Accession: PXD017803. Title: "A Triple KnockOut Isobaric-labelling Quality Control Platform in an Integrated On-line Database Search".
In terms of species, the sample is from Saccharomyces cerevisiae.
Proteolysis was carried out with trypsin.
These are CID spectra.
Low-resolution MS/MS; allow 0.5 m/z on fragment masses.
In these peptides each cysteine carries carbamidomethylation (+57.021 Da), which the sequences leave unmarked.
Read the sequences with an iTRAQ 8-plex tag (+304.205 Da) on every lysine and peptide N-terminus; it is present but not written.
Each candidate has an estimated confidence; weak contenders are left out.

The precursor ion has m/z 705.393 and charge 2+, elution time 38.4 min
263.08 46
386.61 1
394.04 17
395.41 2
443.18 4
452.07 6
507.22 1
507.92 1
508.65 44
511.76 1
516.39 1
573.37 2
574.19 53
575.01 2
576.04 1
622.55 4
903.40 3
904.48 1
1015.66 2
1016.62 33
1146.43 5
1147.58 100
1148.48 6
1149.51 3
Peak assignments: 263.08 y2, 394.04 y3, 507.22 y4, 903.40 b8, 904.48 b8 isotope, 1016.62 b9, 1147.58 b10, 1148.48 b10 isotope
Putative IDs:
#1 AGGAAASLIMPF: probable, 90%
Calculated mass: 1408.7691 Da
Matched intensity: 61%
Protein's organism: Saccharomyces cerevisiae
Measured neutral mass: 1408.771 Da
Specificity: one end was not made by the enzyme